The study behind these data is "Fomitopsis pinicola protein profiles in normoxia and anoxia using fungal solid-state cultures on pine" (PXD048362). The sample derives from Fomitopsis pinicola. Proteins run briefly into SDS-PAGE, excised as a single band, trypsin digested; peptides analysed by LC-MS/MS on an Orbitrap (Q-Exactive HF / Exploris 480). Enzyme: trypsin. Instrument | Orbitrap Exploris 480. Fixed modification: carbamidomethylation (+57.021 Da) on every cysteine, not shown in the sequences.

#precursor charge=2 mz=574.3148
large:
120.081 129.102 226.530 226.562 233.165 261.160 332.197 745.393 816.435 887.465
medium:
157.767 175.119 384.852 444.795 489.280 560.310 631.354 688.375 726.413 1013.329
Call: FLAAGGAAGAVSR
Certainty: firm, 99%
Modified residues: none
Calculated mass: 1146.6146 Da
Explained intensity: 74%
Source protein: EF-hand domain-containing protein (FOMPIDRAFT_149969, S8EKC6)
Residues: 300-312
Neutral mass: 1146.615 Da
Stretches of unproven order: F1-L2, G9-S12
Peak labels: 175.119 [y1], 489.280 [y5], 560.310 [y6], 631.354 [y7], 688.375 [y8], 745.393 [y9], 816.435 [y10], 887.465 [y11], 261.160 [b2], 332.197 [b3], 233.165 [a2], 120.081 [F immonium]